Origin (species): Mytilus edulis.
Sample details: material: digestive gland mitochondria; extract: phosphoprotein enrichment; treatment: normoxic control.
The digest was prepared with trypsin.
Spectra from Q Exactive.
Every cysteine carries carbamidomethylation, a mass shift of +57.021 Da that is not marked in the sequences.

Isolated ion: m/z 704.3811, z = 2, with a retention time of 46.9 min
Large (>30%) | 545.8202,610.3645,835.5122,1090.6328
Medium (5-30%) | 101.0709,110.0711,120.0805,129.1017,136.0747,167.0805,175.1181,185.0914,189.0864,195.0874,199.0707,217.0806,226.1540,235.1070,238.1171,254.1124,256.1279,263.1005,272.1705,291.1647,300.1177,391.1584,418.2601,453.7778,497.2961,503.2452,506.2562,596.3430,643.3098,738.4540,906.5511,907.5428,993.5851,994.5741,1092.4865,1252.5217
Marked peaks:
175.1181  y1+
272.1705  y2+
610.3645  y5+
738.4540  y6+
835.5122  y7+
418.2601  y7++
906.5511  y8+
453.7778  y8++
993.5851  y9+
497.2961  y9++
1090.6328  y10+
545.8202  y10++
596.3430  y11++
217.0806  b2+
199.0707  b2-H2O+
300.1177  b3-H2O+
189.0864  a2+
167.0805  int. PS-H2O
185.0914  int. PS
226.1540  int. PK
238.1171  int. PSA-H2O
256.1279  int. PSA
101.0709  imm(Q)
Matches:
#1 DTTPSAPKPQIPR [confident]
PTMs: none
Theoretical neutral mass: 1406.7518 Da
Intensity explained: 73%
Bond coverage: 9 of 12
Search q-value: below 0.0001
Taxon: Mytilus edulis
Observed mass: 1406.748 Da
Likely interfering peptide: FDQIDNQCTNAYHSQSGK/3 at m/z 704.97, with b2+ 263.1005, y3+ 291.1647, b3+ 391.1584, y5+ 506.2562, y6+ 643.3098